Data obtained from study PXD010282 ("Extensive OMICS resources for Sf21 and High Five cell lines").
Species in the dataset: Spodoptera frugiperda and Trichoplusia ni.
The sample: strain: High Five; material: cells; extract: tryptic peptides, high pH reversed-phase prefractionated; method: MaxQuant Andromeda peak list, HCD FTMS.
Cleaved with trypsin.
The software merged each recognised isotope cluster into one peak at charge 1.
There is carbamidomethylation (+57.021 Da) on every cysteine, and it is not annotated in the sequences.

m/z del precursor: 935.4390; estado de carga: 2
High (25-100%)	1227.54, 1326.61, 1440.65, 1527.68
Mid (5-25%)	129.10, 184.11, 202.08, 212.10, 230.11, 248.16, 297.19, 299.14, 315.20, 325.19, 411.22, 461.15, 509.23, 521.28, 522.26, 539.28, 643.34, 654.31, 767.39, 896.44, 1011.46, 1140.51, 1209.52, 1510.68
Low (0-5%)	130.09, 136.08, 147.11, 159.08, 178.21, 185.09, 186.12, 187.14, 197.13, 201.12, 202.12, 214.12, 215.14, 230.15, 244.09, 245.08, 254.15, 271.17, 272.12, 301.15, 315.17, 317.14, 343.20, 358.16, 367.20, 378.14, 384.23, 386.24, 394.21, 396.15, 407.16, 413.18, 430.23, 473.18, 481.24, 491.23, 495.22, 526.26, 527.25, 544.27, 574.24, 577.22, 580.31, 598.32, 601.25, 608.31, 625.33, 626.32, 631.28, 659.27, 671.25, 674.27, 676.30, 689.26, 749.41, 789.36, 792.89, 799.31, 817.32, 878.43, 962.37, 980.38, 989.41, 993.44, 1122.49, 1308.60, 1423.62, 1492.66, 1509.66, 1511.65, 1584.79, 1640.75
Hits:
1) AGTLSNVSEDELDQYTK: 0.99
Modified residues: none | Elemental formula: C78H124N20O33 | Calculated monoisotopic mass: 1868.8640 Da | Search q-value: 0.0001 | From protein: Programmed cell death protein 2 (LOC113495119, A0A7E5VML1) | Protein positions: 230-246 | Organism: Trichoplusia ni | Precursor neutral mass: 1868.863 Da
Ions assigned: y1-H2O (129.10) | y1-NH3 (130.09) | imm Y (136.08) | y1 (147.11) | int GT (159.08) | int NV-CO (186.12) | int TL-CO (187.14) | int TL-H2O (197.13) | int LS (201.12) | int SN (202.08) | a3 (202.12) | b3-H2O (212.10) | int NV (214.12) | int TL (215.14) | b3 (230.11) | y2-H2O (230.15) | int DQ (244.09) | int ED (245.08) | y2 (248.16) | int SNV (301.15) | int LSN (315.17) | a4 (315.20) | b4-H2O (325.19) | b4 (343.20) | int DEL (358.16) | y3 (411.22) | b5 (430.23) | int SEDE (461.15) | int DELD (473.18) | y4-H2O (521.28) | y4-NH3 (522.26) | b6-H2O (526.26) | b6-NH3 (527.25) | y4 (539.28) | b6 (544.27) | b7-H2O (625.33) | b7-NH3 (626.32) | b7 (643.34) | y5 (654.31) | y6 (767.39) | y7-H2O (878.43) | y7 (896.44) | y8-H2O (993.44) | y8 (1011.46) | y9-H2O (1122.49) | y9 (1140.51) | y10-H2O (1209.52) | y10 (1227.54) | y11-H2O (1308.60) | y11 (1326.61) | y12-NH3 (1423.62) | y12 (1440.65) | y13 (1527.68) | y14 (1640.75)